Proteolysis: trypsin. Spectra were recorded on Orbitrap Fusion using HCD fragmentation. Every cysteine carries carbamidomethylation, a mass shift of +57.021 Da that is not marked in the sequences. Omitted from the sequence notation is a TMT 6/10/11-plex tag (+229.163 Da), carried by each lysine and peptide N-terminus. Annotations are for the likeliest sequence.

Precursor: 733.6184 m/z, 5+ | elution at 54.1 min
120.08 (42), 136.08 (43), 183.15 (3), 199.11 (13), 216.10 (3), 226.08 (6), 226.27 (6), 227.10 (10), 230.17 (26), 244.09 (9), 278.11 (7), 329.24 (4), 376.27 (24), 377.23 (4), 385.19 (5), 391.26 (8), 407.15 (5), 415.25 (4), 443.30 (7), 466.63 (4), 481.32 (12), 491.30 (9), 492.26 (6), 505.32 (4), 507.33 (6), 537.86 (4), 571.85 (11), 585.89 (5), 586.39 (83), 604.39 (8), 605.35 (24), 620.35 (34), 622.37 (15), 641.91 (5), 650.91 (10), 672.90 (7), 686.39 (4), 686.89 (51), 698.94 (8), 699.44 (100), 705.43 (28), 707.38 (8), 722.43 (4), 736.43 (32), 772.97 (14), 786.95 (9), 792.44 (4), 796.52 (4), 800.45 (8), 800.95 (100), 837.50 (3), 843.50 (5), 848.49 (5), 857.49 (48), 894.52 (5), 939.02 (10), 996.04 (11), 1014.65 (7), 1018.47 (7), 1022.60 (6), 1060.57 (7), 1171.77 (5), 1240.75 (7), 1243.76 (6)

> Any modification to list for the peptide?
None.

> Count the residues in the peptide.
Residues: 23.

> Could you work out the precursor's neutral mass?
Evaluating 5 × (m/z − 1.00728) gives 3663.056 Da.

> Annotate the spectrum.
376.27: y1
491.30: y2
604.39: y3
481.32: y4 2+
537.86: y5 2+
1171.77: y6
586.39: y6 2+
391.26: y6 3+
650.91: y7 2+
699.44: y8 2+
466.63: y8 3+
772.97: y9 2+
837.50: y10 2+
894.52: y11 2+
415.25: b2
443.30: b4 2+
507.33: b5 2+
571.85: b6 2+
622.37: b7 2+
686.89: b8 2+
736.43: b9 2+
800.95: b10 2+
857.49: b11 2+
939.02: b12 2+
996.04: b13 2+
1060.57: b14 2+
641.91: y7-H2O 2+
792.44: b10-NH3 2+
848.49: b11-H2O 2+
199.11: int PE-CO
216.10: int NE-CO
226.08: int NE-H2O
227.10: int PE
244.09: int NE
278.11: int YN
407.15: int YNE
120.08: imm(F)
136.08: imm(Y)
230.17: cleaved tag

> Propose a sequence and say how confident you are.
NALKQETEVELYNEFPEPIKLDK
Certainty: near certain

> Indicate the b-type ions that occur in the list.
b2, b4, b5, b6, b7, b8, b9, b10, b11, b12, b13 and b14.

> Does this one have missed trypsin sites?
2; cleavage was missed after K4 and K20.

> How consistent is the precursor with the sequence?
The m/z calculates to 733.6189, so the error is -0.7 ppm.

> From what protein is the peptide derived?
Ras-related protein Rab-7a (RAB7A, P51149), residues 172 to 194.